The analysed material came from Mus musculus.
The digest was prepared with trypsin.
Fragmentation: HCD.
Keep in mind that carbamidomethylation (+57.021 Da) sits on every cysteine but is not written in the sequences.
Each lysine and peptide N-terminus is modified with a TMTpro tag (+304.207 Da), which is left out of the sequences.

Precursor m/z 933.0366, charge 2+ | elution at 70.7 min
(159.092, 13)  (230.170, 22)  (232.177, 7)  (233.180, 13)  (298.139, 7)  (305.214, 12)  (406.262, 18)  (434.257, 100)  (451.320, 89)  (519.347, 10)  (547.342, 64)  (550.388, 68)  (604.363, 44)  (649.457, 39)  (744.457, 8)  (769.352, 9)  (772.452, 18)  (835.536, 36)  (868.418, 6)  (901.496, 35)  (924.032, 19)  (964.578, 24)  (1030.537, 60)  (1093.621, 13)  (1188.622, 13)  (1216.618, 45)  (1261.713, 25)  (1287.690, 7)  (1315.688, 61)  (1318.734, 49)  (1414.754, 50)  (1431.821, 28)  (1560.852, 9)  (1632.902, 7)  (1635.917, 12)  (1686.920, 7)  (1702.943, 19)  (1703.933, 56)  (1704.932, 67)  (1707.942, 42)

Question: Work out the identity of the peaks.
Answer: 451.320: y1, 550.388: y2, 649.457: y3, 835.536: y4, 964.578: y5, 1093.621: y6, 1261.713: y8, 1318.734: y9, 1431.821: y10, 434.257: b1, 547.342: b2, 604.363: b3, 772.452: b5, 901.496: b6, 1030.537: b7, 1216.618: b8, 1315.688: b9, 1414.754: b10, 406.262: a1, 519.347: a2, 744.457: a5, 1188.622: a8, 1287.690: a9, 924.032: precursor-18^2+, 298.139: int. PAE, 159.092: Imm-W, 305.214: tag ion

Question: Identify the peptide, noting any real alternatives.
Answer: EIGPAEEWVVK
Confidence: high, 99%

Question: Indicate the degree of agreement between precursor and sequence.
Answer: That is an error of -0.3 ppm, since the calculated m/z is 933.0368.

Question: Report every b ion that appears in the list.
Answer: b1, b2, b3, b5, b6, b7, b8, b9 and b10.

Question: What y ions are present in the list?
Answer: y1, y2, y3, y4, y5, y6, y8, y9 and y10.